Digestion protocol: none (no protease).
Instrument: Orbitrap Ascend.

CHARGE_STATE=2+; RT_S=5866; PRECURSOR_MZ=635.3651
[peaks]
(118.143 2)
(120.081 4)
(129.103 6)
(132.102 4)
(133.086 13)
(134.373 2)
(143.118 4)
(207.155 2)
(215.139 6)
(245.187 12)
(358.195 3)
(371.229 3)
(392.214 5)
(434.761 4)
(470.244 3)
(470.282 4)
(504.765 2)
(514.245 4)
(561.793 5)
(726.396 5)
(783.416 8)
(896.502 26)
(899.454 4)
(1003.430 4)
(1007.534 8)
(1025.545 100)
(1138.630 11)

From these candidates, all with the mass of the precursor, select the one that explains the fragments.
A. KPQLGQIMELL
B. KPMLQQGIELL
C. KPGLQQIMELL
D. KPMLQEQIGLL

It's B: KPMLQQGIELL.

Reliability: very strong
Peak annotations: 132.102 is y1, 245.187 is y2, 392.214 is b7^2, 470.244 is int PMLQ, 470.282 is b4, 504.765 is b9-NH3^2, 726.396 is b6, 783.416 is b7, 896.502 is b8, 1007.534 is b9-H2O, 1025.545 is b9, 1138.630 is b10